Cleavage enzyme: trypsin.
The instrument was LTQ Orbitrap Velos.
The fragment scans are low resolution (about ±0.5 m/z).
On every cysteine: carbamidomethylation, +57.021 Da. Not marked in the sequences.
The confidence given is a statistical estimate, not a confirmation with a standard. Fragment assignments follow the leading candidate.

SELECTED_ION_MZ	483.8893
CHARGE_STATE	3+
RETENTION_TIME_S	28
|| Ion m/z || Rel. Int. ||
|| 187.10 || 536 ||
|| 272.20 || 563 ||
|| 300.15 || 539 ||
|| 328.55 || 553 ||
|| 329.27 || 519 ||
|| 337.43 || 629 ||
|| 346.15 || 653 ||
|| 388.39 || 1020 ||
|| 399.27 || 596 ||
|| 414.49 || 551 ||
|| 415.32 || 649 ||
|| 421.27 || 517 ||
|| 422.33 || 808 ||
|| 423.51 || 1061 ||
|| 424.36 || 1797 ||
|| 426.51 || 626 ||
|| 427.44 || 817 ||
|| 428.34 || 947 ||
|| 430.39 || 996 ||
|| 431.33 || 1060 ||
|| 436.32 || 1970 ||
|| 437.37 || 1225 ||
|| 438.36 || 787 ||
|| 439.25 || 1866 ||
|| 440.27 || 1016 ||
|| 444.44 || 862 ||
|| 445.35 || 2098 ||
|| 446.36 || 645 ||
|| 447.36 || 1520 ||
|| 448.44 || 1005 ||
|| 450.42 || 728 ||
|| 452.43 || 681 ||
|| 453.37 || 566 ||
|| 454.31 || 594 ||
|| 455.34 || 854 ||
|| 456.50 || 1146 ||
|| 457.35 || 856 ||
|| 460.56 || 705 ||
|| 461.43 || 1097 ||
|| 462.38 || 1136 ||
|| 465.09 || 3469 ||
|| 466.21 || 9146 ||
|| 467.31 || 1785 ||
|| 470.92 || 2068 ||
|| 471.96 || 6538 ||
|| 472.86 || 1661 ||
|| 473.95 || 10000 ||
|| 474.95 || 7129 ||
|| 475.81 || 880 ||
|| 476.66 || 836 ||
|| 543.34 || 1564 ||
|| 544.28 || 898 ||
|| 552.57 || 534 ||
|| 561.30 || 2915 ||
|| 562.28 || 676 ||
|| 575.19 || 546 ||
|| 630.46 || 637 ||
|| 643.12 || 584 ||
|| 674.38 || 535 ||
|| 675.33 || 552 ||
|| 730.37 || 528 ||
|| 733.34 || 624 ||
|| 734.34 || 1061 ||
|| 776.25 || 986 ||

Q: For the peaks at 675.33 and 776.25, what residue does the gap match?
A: Measured gap 100.92 versus residue mass 101.05: a match to threonine (T).

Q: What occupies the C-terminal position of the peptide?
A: Lysine [K].

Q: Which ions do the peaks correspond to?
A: 346.15 is y3, 447.36 is y4, 561.30 is y5, 674.38 is y6, 675.33 is b6, 776.25 is b7, 445.35 is b8 2+, 436.32 is b8-H2O 2+, 388.39 is y7 2+ or y10 3+, 562.28 is y5 13C

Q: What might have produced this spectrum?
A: DGDHYSTLNTAQK - 99%

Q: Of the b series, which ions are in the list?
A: b6, b7 and b8.

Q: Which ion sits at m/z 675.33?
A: The ion observed at m/z 675.33 is b6. It represents the first 6 residues (DGDHYS), charge 1+.

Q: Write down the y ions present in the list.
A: y3, y4, y5 and y6.